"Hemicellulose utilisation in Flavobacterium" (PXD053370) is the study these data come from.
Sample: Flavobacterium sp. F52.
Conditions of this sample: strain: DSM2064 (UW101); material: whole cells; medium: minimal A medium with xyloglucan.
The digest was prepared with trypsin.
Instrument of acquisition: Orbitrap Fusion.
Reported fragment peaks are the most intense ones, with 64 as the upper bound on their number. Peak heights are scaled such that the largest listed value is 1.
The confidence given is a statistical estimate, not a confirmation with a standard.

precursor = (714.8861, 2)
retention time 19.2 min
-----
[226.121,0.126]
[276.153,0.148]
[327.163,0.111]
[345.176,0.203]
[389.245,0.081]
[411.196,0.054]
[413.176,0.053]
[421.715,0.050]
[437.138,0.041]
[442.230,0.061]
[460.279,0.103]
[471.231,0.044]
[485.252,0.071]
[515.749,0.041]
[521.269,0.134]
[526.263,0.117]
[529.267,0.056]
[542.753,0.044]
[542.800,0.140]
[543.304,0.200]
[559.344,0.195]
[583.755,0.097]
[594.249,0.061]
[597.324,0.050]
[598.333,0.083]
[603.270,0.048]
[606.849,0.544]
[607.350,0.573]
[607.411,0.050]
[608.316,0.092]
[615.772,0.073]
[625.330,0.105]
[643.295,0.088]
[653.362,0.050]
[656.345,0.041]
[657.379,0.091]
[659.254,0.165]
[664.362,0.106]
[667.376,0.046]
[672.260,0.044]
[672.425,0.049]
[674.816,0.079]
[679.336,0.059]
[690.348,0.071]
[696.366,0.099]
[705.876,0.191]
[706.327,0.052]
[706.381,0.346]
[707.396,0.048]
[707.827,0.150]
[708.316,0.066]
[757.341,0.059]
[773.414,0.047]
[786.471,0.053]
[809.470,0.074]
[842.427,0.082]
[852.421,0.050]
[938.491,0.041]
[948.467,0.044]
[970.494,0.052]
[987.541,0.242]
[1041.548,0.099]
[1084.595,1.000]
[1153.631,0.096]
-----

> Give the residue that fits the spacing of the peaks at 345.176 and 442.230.
The observed gap, 97.054, agrees with the residue mass of proline (P), 97.053.

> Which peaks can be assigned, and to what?
276.153 y2 +EK, 389.245 y3 +L, 460.279 y4 +A, 559.344 y5 +V, 672.425 y6 +I, 786.471 y7 +N, 987.541 y9 +SN, 1084.595 y10 +P, 542.800 y10^2+, 606.849 y11^2+ +K, 664.362 y12^2+ +D, 345.176 b3 +TDK, 442.230 b4 +P, 529.267 b5 +S, 643.295 b6 +N, 757.341 b7 +N, 485.252 b9^2+ +IV, 1153.631 b11 +AL, 598.333 y11-17^2+, 327.163 b3-18, 852.421 b8-18, 705.876 parent-18^2+, 706.381 parent-17^2+, 413.176 internal PSNN, 526.263 internal PSNNI, 625.330 internal PSNNIV, 607.350 y11^2+ isotope

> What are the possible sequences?
TDKPSNNIVALEK (99%)